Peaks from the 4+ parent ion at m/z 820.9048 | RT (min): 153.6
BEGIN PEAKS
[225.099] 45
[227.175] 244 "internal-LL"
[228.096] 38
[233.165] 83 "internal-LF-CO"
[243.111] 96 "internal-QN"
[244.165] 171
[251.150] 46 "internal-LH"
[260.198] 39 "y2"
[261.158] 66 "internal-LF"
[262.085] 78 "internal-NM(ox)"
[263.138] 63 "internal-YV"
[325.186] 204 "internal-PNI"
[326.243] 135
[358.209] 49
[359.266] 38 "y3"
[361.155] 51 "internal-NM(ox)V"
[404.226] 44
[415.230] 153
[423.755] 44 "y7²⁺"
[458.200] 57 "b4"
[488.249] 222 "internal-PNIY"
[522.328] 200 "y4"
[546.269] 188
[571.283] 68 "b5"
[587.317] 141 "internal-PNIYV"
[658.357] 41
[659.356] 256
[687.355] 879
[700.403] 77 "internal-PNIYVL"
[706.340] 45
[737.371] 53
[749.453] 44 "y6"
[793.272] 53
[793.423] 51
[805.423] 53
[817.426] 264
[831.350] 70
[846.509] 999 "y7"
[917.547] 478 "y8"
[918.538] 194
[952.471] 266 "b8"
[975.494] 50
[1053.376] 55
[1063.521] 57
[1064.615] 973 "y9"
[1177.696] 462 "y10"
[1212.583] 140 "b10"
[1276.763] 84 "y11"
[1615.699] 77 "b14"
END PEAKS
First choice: NTQNLLHMPYGC(cam)GEQNM(ox)VLFAPNIYVLK, 98%
PTMs: carbamidomethylation on C12 and oxidation on M17; Chemical formula: C146H226N38O42S3; Monoisotopic mass: 3279.5879 Da; Precursor error: +0.7 ppm; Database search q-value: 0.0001; Measured neutral mass: 3279.590 Da

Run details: Protease: trypsin. The instrument was Q Exactive Plus.